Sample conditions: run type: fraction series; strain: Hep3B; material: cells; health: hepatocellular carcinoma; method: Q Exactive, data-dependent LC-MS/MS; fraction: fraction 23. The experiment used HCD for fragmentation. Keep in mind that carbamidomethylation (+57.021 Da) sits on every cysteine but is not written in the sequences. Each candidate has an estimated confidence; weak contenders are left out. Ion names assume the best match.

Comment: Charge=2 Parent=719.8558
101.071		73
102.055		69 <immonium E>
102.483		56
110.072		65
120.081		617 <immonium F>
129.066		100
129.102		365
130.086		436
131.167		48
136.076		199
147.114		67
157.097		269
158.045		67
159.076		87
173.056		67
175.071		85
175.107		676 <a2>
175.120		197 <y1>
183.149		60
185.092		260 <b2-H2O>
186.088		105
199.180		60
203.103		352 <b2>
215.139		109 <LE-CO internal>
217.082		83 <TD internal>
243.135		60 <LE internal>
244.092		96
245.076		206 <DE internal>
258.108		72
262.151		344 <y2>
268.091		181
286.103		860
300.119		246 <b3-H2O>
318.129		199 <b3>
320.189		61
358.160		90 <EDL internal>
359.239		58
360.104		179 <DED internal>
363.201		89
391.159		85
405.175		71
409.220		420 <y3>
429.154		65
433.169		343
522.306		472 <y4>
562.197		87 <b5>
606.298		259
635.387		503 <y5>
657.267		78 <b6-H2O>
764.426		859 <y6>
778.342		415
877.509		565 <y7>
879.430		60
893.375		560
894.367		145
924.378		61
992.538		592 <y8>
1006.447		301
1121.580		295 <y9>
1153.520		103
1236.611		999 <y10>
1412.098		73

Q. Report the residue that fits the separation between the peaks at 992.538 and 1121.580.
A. Subtraction gives 129.042, which matches the residue mass of glutamate (E) (129.043).

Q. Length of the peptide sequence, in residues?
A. 12 residues long.

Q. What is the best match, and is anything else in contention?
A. TTDEDLEIIFSR [near certain, 99%]

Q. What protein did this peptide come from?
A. Peptidyl-prolyl cis-trans isomerase-like 4 (PPIL4, Q8WUA2), residues 251 to 262.

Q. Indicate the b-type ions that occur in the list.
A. b2, b3 and b5.

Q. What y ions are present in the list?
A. y1, y2, y3, y4, y5, y6, y7, y8, y9 and y10.

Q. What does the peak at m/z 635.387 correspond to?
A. m/z 635.387 is assigned as y5, that is, the last 5 residues (IIFSR), charge 1+.